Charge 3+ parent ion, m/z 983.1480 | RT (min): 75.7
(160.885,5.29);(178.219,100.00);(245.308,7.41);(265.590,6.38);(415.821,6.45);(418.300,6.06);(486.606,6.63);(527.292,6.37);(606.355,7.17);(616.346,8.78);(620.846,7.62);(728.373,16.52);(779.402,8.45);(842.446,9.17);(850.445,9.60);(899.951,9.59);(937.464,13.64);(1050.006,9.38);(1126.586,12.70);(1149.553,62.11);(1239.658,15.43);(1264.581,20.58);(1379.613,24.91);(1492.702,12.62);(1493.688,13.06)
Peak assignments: 616.346 -> y5, 779.402 -> y6 +Y, 850.445 -> y7 +A, 937.464 -> y8 +S, 1149.553 -> y10 +PD, 1264.581 -> y11 +D, 1379.613 -> y12 +D, 1492.702 -> y13 +L, 527.292 -> b4, 1126.586 -> b8, 1239.658 -> b9 +L, 728.373 -> b11 2+ +SE, 842.446 -> b13 2+ +LD, 899.951 -> b14 2+ +D
Hits:
- RLQEK[GG]ELDLSELDDPDSAYLQEAR: 0.90
Modifications: a diglycine remnant of ubiquitin on K5
Elemental formula: C124H199N35O48
Monoisotopic mass: 2946.4207 Da
Precursor error: +0.5 ppm
Bond coverage: 11 of 23
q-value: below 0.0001
Observed mass: 2946.422 Da

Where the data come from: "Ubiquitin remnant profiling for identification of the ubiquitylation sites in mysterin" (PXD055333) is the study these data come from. Derived from Homo sapiens. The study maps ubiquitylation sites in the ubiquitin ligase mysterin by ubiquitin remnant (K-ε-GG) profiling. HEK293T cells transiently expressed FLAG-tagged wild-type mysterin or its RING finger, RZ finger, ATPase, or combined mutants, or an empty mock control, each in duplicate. Conditions of this sample: strain: HEK293T; material: cells; genotype: mysterin RING finger mutant (H4014N) overexpression; extract: K-ε-GG ubiquitin remnant peptide enrichment. The protease used was trypsin. Spectra from Orbitrap Fusion Lumos, fragmentation method HCD.